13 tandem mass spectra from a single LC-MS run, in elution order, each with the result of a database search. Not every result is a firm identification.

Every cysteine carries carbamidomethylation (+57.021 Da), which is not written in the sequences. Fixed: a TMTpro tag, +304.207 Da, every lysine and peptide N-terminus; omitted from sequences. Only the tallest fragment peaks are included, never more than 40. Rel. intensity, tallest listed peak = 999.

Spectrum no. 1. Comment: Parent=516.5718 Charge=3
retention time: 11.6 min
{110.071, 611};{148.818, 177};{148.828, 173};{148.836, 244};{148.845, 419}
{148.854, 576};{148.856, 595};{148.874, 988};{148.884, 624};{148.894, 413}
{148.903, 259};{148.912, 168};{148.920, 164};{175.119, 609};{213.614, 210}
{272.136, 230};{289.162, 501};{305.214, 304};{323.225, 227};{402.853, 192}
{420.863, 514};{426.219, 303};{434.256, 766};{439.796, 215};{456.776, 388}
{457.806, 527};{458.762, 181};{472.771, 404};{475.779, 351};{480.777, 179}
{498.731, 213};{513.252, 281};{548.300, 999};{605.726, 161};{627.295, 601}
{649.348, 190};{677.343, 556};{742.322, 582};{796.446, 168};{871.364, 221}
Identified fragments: 175.119 (y1); 289.162 (y2); 426.219 (y3); 213.614 (y3++); 513.252 (y4); 627.295 (y5); 742.322 (y6); 871.364 (y7); 434.256 (b1); 548.300 (b2); 677.343 (b3); 272.136 (y2-NH3); 649.348 (a3); 110.071 (Imm-H); 305.214 (whole tag)
Peptide candidates:
#1 ENEEDNSHNR: 0.99
Molecular formula: C54[13C]7H95N19[15N]2O26
Theoretical neutral mass: 1546.6933 Da
Precursor mass error: +0.2 ppm
Explained intensity: 45%
Bonds covered: 9 of 9
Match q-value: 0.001
Protein: Glycylpeptide N-tetradecanoyltransferase 1 (Nmt1, O70310)

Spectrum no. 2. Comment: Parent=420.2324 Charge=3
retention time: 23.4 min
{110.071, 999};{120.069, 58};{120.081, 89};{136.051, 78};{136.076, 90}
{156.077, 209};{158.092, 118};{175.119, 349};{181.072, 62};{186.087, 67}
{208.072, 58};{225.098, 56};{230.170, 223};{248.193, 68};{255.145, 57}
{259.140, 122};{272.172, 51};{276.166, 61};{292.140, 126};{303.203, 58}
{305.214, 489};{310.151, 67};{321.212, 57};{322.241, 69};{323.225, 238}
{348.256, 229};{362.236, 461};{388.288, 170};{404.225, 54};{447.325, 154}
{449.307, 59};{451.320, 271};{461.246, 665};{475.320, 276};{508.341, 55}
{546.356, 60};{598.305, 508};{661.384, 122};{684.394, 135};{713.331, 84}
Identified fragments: 175.119 (y1); 276.166 (y2); 404.225 (y3); 461.246 (y4); 598.305 (y5); 713.331 (y6); 362.236 (b1); 475.320 (b2); 546.356 (b3); 661.384 (b4); 158.092 (y1-NH3); 259.140 (y2-NH3); 447.325 (a2); 186.087 (internal GQ); 110.071 (Imm-H); 305.214 (whole tag)
Peptide candidates:
#1 GLAN(deam)HGQTR: 0.99
Molecular formula: C46[13C]7H88N16[15N]2O17
Theoretical neutral mass: 1257.6750 Da
Precursor mass error: +0.3 ppm
Explained intensity: 64%
Bonds covered: 8 of 8
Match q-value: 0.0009
Protein: Metastasis-associated protein MTA1 (Mta1, Q8K4B0)

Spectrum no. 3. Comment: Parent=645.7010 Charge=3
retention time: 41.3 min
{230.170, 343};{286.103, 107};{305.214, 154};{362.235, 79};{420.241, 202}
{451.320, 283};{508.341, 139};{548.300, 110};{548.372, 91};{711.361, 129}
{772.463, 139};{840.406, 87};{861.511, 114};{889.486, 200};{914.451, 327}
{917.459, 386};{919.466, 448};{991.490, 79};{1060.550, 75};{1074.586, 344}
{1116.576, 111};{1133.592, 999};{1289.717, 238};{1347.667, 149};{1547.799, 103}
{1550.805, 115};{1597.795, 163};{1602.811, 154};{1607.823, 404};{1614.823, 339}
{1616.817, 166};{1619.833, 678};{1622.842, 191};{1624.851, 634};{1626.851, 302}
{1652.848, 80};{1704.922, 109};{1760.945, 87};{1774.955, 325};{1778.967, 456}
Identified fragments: 451.320 (y1); 508.341 (y2); 861.511 (y6); 362.235 (b1); 1074.586 (b8); 772.463 (b5-NH3); 548.372 (a3); 305.214 (whole tag)
Peptide candidates:
#1 GLTGRP(ox)GDAGPQGK: 0.35

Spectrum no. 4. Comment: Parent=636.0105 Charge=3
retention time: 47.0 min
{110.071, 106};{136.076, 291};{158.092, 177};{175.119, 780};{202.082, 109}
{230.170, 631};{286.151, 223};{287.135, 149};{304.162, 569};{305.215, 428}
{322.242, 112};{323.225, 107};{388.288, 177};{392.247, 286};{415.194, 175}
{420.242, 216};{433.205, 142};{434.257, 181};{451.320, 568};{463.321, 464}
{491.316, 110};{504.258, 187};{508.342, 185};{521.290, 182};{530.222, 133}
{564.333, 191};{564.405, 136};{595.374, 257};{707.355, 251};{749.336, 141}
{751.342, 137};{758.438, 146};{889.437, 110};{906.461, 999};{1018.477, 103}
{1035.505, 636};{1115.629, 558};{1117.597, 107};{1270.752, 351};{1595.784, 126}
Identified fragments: 451.320 (y1); 508.342 (y2); 595.374 (y3); 758.438 (y4); 906.461 (b5); 1035.505 (b6); 491.316 (y2-NH3); 889.437 (b5-NH3); 1018.477 (b6-NH3); 136.076 (Imm-Y); 305.215 (whole tag)
Peptide candidates:
#1 RDNTN(deam)EIYSGK: 0.70
#2 RDN(deam)TNEIYSGK: 0.25
Too few site-determining ions to place the modification firmly.
Protein: Integrin beta-1 (Itgb1, P09055)

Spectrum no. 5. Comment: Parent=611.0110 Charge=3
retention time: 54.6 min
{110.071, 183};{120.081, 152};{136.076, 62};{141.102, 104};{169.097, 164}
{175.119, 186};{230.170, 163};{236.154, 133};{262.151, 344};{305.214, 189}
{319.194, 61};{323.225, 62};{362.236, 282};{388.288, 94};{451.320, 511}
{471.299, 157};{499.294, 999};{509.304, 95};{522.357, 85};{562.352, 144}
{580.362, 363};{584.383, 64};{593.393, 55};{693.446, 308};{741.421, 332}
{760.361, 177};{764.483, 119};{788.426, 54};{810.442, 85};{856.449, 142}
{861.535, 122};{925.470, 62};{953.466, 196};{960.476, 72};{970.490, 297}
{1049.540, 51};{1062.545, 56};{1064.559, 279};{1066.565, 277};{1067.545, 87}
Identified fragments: 451.320 (y1); 580.362 (y2); 693.446 (y3); 764.483 (y4); 861.535 (y5); 362.236 (b1); 499.294 (b2); 741.421 (b4); 856.449 (b5); 970.490 (b6); 1067.545 (b7); 562.352 (y2-H2O); 953.466 (b6-NH3); 1049.540 (b7-H2O); 471.299 (a2); 584.383 (a3); 141.102 (internal PA-CO); 169.097 (internal PA); 110.071 (Imm-H); 305.214 (whole tag)
Peptide candidates:
#1 GHLEN(deam)NPALEK: 0.95
Molecular formula: C68[13C]14H133N17[15N]4O25
Theoretical neutral mass: 1830.0133 Da
Precursor mass error: -1.1 ppm
Explained intensity: 65%
Bonds covered: 9 of 10
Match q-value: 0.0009
Protein: Large ribosomal subunit protein uL10 (Rplp0, P14869)

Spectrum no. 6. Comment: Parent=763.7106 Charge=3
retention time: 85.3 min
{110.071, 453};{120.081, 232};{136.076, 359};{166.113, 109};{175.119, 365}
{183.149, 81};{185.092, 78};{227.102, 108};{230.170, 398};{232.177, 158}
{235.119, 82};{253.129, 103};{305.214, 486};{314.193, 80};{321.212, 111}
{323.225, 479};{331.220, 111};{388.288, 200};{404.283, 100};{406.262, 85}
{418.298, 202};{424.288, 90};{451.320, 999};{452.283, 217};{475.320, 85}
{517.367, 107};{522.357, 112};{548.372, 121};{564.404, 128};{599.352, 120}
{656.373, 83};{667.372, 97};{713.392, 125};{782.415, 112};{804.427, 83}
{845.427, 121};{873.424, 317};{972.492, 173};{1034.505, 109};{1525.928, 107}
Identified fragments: 175.119 (y1); 331.220 (y2); 166.113 (y2++); 452.283 (b1); 599.352 (b2); 656.373 (b3); 713.392 (b4); 873.424 (b5); 972.492 (b6); 314.193 (y2-NH3); 424.288 (a1); 845.427 (a5); 120.081 (Imm-F); 305.214 (whole tag)
Peptide candidates:
#1 FFGGCVPEM(ox)ALTPDDRR picked at isotope +1: 0.70
#2 FFGGCVP(ox)EMALTPDDRR picked at isotope +1: 0.15
#3 FFGGCVPEMALTP(ox)DDRR picked at isotope +1: 0.15
Too few site-determining ions to place the modification firmly.
Protein: Methionine--tRNA ligase, cytoplasmic (Mars1, Q68FL6)

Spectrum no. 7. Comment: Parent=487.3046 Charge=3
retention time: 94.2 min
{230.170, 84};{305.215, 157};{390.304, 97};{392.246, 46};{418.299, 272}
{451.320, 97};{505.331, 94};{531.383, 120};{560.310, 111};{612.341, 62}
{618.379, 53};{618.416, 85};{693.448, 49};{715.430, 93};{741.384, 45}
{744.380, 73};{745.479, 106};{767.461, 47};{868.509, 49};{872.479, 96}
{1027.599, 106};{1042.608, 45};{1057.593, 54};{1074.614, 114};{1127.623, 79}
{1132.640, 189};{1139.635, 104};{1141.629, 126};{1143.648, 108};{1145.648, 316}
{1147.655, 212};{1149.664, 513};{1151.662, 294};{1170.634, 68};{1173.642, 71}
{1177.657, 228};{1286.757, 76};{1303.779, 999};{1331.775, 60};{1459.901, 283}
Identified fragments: 451.320 (y1); 715.430 (y3); 1042.608 (y6); 418.299 (b1); 531.383 (b2); 745.479 (b4); 390.304 (a1); 1459.901 (parent); 305.215 (whole tag)
Peptide candidates:
#1 IIVDELK + a sodium ion in place of a proton (+21.982 Da) (site open): 0.40

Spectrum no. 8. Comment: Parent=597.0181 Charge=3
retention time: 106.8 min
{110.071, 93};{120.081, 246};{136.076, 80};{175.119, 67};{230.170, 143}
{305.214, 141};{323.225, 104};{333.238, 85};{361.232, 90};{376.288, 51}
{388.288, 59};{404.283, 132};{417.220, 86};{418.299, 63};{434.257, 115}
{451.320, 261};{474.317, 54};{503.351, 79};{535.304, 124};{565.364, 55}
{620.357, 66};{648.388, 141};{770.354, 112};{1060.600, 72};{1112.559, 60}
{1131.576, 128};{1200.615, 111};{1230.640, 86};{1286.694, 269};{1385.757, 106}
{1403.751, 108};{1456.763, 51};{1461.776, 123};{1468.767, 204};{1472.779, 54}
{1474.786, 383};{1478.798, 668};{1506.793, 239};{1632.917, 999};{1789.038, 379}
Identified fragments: 451.320 (y1); 1060.600 (y6); 1286.694 (y8); 1385.757 (y9); 404.283 (b1); 503.351 (b2); 1112.559 (b7); 376.288 (a1); 1789.038 (parent); 305.214 (whole tag)
Peptide candidates:
#1 VVPEMTEILK and a sodium ion in place of a proton (+21.982 Da), position not fixed by the fragments: 0.90
Protein: Electron transfer flavoprotein subunit alpha, mitochondrial (Etfa, Q99LC5)

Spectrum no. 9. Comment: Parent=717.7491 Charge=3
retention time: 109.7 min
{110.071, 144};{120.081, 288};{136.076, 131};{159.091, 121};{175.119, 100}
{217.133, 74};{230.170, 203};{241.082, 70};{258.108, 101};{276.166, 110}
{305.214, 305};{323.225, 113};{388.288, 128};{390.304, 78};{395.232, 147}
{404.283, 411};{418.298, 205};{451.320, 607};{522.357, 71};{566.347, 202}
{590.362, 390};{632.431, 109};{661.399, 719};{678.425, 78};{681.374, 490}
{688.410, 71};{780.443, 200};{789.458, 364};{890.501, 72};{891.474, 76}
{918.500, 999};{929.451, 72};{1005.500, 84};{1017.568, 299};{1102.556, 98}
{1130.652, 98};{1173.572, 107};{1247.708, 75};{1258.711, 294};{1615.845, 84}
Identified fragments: 451.320 (y1); 566.347 (y2); 681.374 (y3); 780.443 (y4); 404.283 (b1); 590.362 (b2); 661.399 (b3); 789.458 (b4); 918.500 (b5); 1017.568 (b6); 1130.652 (b7); 891.474 (y5-NH3); 890.501 (a5); 258.108 (internal QE); 159.091 (Imm-W); 305.214 (whole tag)
Peptide candidates:
#1 VWAQEVLLQVN(deam)DK: 0.99
Molecular formula: C86[13C]14H161N19[15N]4O28
Theoretical neutral mass: 2150.2233 Da
Precursor mass error: +1.0 ppm
Explained intensity: 65%
Bonds covered: 11 of 12
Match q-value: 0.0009
Protein: Epidermal growth factor receptor kinase substrate 8-like protein 2 (Eps8l2, Q99K30)

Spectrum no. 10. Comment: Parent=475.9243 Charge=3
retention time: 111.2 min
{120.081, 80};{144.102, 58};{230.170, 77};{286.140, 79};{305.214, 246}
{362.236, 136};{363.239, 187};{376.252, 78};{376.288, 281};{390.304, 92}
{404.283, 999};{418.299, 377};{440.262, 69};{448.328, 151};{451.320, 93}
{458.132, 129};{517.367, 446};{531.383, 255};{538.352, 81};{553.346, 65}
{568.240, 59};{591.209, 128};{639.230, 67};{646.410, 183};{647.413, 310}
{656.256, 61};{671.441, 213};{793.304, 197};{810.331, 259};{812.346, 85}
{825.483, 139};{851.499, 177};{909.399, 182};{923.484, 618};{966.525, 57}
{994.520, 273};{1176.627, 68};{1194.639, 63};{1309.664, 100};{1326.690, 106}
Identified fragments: 656.256 (y6); 812.346 (y8); 909.399 (y9); 404.283 (b1); 517.367 (b2); 671.441 (b4); 923.484 (b6); 994.520 (b7); 1194.639 (b9); 639.230 (y6-NH3); 1176.627 (b9-H2O); 376.288 (a1); 966.525 (a7); 305.214 (whole tag)
Peptide candidates:
#1 VLPGVDALSNV and a calcium ion in place of two protons (+37.947 Da), position not fixed by the fragments: 0.90
Protein: Phosphoglycerate kinase 1 (Pgk1, P09411)

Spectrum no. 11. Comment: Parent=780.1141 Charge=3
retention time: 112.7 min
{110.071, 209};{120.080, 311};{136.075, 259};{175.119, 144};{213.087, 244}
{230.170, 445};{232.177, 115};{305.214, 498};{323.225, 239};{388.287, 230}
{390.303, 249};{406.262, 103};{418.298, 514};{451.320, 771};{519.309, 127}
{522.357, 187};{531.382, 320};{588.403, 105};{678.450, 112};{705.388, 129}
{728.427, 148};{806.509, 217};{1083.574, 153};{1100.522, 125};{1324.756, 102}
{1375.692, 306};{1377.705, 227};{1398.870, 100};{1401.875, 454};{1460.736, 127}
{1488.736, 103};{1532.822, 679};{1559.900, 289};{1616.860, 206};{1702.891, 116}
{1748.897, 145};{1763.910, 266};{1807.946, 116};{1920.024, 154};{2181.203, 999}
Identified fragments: 451.320 (y1); 522.357 (y2); 1532.822 (y11); 1807.946 (y13); 418.298 (b1); 531.382 (b2); 678.450 (b3); 806.509 (b4); 1616.860 (b11); 390.303 (a1); 120.080 (Imm-F); 136.075 (Imm-Y); 305.214 (whole tag)
Peptide candidates:
#1 ILFQPQTAVYESLAK and a sodium ion in place of a proton (+21.982 Da), position not fixed by the fragments: 0.90
Protein: SEC24 homolog D, COPII coat complex component (Sec24d, Q6NXL1)

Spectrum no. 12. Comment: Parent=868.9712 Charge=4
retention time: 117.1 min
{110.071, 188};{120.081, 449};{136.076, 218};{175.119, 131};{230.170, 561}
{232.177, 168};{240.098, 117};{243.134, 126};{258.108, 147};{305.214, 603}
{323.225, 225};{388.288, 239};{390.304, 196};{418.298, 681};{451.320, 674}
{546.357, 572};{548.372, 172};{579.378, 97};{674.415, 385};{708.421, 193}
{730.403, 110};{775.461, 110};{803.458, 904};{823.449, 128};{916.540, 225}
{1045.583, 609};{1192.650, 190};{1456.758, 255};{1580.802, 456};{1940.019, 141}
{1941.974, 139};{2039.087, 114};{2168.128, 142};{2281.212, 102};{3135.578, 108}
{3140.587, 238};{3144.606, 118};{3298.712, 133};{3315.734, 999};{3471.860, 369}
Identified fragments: 451.320 (y1); 579.378 (y2); 708.421 (y3); 823.449 (y4); 1940.019 (y10); 2039.087 (y11); 2168.128 (y12); 2281.212 (y13); 418.298 (b1); 546.357 (b2); 674.415 (b3); 803.458 (b4); 916.540 (b5); 1045.583 (b6); 1192.650 (b7); 1941.974 (b13); 390.304 (a1); 775.461 (a4); 240.098 (internal QE-H2O); 243.134 (internal EL); 258.108 (internal QE); 120.081 (Imm-F); 136.076 (Imm-Y); 305.214 (whole tag)
Peptide candidates:
#1 LQQELEFLEVQEEYIKDEQK + a sodium ion in place of a proton (+21.982 Da) (site open): 0.90
Protein: 26S proteasome regulatory subunit 6B (Psmc4, P54775)

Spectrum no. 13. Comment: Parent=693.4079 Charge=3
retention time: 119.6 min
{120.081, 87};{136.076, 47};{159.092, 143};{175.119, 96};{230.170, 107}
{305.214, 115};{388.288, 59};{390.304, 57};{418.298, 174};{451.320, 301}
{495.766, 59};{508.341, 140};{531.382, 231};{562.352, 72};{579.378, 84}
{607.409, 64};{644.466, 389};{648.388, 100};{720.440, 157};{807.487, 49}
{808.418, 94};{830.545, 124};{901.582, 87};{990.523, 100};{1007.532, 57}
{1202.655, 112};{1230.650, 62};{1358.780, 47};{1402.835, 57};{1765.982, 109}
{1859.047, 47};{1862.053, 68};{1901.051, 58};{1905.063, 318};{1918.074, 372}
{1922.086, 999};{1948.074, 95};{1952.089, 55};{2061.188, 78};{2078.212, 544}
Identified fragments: 175.119 (y1); 720.440 (y6); 1402.835 (y9); 418.298 (b1); 1358.780 (b6); 390.304 (a1); 648.388 (a3); 2078.212 (parent); 120.081 (Imm-F); 305.214 (whole tag)
Peptide candidates:
#1 IEEIKDFLLTAR and a sodium ion in place of a proton (+21.982 Da), position not fixed by the fragments: 0.40
#2 LIESMEKGMK: 0.15
The fragments do not clearly separate these candidates.

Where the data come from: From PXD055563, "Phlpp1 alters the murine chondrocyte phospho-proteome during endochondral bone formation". Sample origin: Mus musculus. Sample conditions: material: chondrocytes; extract: total protein (unenriched); fraction: 08. Proteolysis: trypsin. MS instrument: Orbitrap Fusion Lumos.